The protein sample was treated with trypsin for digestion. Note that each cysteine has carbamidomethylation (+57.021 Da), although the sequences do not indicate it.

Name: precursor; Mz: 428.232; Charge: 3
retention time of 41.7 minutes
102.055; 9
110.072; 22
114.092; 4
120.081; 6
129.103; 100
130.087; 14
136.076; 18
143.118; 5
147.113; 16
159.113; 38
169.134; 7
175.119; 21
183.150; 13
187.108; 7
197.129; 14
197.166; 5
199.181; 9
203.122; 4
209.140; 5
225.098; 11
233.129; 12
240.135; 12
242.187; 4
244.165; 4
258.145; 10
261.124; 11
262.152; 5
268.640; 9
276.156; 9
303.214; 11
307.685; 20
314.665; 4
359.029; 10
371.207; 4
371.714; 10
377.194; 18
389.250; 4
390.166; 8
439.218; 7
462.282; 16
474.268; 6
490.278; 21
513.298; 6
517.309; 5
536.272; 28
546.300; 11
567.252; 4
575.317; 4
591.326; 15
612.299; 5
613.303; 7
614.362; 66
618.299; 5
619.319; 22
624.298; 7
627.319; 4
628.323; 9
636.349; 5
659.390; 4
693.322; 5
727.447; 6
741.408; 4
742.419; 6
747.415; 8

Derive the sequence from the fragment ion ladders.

In neutral form, the 3+ precursor at m/z 428.232 has a mass of 1281.674 Da.

Reading the y ions from the C-terminus, with water plus a proton (19.018) as the start:
y1 147.113: +128.095 = K
y2 276.156: +129.043 = E
y3 439.218: +163.062 = Y
y4 536.272: +97.054 = P
Intact peptide (MH+) less the final y ion: 746.41 = an unresolved gap

The b-ion series, read from the N-terminus, with a start of 1.007 (one proton):
b ion 377.194: +376.187 = an unresolved gap
b ion 490.278: +113.084 = L/I
b ion 619.319: +129.041 = E
b ion 747.415: +128.096 = K

Result: <376.187>LEKPYEK, incomplete where a mass is shown. L = Leu or Ile.

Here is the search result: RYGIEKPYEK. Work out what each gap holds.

RYG weighs 376.186, for the gap of 376.187.
Calculated mass 1281.672 Da; observed 1281.674 Da.

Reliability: very strong, 99%
Matched peaks: imm(E) (102.055), y1-H2O (129.103), y1-NH3 (130.087), imm(Y) (136.076), y1 (147.113), y2-H2O (258.145), y4 2+ (268.640), y2 (276.156), b3 (377.194), internal PYE (390.166), y3 (439.218), a4 (462.282), b4 (490.278), y4 (536.272), a5 (591.326), b5 (619.319), b6 (747.415)